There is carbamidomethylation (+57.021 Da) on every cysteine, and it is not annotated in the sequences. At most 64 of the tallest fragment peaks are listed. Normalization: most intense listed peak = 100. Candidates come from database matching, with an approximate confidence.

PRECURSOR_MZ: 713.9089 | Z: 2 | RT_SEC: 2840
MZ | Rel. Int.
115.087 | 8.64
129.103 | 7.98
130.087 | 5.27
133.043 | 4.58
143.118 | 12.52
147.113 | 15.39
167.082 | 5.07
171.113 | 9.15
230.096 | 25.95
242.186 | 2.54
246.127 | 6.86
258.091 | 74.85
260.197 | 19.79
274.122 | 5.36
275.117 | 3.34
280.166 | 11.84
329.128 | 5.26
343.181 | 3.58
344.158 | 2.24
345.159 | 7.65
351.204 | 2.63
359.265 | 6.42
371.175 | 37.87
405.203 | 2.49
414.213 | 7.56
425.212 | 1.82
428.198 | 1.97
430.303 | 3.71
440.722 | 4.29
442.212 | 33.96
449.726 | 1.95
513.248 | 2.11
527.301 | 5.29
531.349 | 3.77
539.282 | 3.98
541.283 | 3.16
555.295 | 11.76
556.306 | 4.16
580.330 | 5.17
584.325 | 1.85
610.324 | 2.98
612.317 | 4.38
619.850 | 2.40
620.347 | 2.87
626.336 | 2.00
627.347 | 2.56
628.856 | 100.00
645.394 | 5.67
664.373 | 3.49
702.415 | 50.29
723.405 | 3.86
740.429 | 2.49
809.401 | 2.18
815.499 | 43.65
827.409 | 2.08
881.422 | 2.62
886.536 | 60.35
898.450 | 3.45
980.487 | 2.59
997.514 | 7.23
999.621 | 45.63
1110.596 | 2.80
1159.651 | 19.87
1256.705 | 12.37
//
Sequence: VAPCLALGNTAVLK (confidence 0.99)
Mods: only the fixed ones; Chemical formula: C63H111N17O18S; Calculated monoisotopic mass: 1425.8014 Da; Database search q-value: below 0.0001; From protein: 5-carboxymethyl-2-hydroxymuconate semialdehyde dehydrogenase (hpaE, A0A6L9JJ76); Protein positions: 158-171; Neutral mass: 1425.803 Da
Ions assigned:
  129.103 y1-H2O
  130.087 y1-NH3
  133.043 Imm-C(cam)
  143.118 a2
  147.113 y1
  171.113 b2
  230.096 int PC-CO
  242.186 y2-H2O
  246.127 int CL-CO
  258.091 int PC
  260.197 y2
  274.122 int CL
  329.128 int APC
  344.158 int GNTA
  345.159 int CLA
  359.265 y3
  371.175 int PCL
  428.198 b4
  430.303 y4
  442.212 int APCL
  531.349 y5
  541.283 b5
  555.295 int PCLAL
  556.306 int PCLAL isotope
  580.330 y11(2+)
  584.325 a6
  612.317 b6
  619.850 y12-H2O(2+)
  620.347 y12-NH3(2+)
  628.856 y12(2+)
  645.394 y6
  664.373 y13(2+)
  702.415 y7
  815.499 y8
  886.536 y9
  980.487 b10-NH3
  997.514 b10
  999.621 y10
  1159.651 y11
  1256.705 y12

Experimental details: Source species: Photorhabdus laumondii. Enzymatic digestion was performed using trypsin. Acquisition instrument: Q Exactive.